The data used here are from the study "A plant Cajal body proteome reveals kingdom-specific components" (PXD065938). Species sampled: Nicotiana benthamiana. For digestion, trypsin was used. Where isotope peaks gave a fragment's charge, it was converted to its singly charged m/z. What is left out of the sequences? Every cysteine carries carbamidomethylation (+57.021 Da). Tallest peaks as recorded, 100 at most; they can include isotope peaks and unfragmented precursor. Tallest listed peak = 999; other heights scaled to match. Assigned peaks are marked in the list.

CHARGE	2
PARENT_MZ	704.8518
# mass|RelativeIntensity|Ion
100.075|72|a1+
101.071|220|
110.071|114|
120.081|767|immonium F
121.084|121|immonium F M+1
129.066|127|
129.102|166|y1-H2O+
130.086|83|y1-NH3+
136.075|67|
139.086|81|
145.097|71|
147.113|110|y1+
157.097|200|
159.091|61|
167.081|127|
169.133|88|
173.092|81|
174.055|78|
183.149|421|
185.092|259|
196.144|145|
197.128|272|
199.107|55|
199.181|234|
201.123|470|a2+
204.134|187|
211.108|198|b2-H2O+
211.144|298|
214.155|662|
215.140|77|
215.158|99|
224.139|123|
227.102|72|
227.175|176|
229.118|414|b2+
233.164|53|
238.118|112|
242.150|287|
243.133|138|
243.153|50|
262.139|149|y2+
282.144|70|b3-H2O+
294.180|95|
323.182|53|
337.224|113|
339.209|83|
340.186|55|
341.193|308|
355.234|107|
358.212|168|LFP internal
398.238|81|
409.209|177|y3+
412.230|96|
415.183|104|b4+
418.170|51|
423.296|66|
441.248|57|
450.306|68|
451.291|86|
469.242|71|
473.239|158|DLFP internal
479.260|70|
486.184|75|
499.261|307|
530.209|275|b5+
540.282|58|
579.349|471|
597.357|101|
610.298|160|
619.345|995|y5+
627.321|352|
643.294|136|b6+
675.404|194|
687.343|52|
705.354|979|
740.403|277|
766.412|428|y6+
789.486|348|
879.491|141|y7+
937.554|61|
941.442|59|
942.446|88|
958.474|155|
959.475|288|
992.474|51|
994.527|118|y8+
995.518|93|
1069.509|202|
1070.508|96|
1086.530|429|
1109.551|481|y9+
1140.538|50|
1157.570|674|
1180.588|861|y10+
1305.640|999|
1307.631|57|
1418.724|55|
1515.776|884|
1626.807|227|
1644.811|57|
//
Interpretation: [Delta:H(2)C(2)]-TTADDLFPLFDK [65%]; or anything else [35%]
Observed mass: 1407.689 Da